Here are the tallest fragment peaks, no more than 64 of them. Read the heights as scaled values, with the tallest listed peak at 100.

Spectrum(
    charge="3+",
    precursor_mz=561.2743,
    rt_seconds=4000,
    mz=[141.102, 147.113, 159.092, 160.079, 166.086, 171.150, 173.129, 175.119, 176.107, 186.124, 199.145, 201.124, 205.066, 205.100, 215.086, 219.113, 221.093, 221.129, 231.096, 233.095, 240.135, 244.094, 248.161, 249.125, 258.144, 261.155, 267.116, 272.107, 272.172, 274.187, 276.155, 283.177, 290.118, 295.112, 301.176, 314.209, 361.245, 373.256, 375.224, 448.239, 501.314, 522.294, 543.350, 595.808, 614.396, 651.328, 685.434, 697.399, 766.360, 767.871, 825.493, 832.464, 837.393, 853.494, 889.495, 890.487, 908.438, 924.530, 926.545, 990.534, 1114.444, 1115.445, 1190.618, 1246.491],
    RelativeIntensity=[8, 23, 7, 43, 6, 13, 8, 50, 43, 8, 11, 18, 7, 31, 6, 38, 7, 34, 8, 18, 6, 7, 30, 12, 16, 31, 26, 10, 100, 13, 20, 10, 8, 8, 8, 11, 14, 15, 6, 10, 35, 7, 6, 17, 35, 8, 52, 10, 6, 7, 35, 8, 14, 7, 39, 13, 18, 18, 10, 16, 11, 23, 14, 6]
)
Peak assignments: a2 at 221.129, y1 at 147.113, y2 at 276.155, y8 at 908.438, y10++ at 595.808, y2-H2O at 258.144, y10 at 1190.618, y7 at 837.393, b2 at 249.125, y5 at 651.328, y13++ at 767.871, y4 at 522.294, y6 at 766.360, y3 at 375.224
Best candidate: FTENPK[+57.0215]AADEFVEK
Conf.: likely, 75%
Neutral mass: 1680.801 Da

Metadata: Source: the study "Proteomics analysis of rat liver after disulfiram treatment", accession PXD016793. Origin (species): Rattus norvegicus. Experimental condition: strain: Sprague-Dawley; material: liver; treatment: none (standard diet alone); dose: 0 mg/kg body weight; medium: standard diet; time: 12 weeks. The proteins had been digested by trypsin. Spectra were acquired by HCD fragmentation; the instrument was Q Exactive.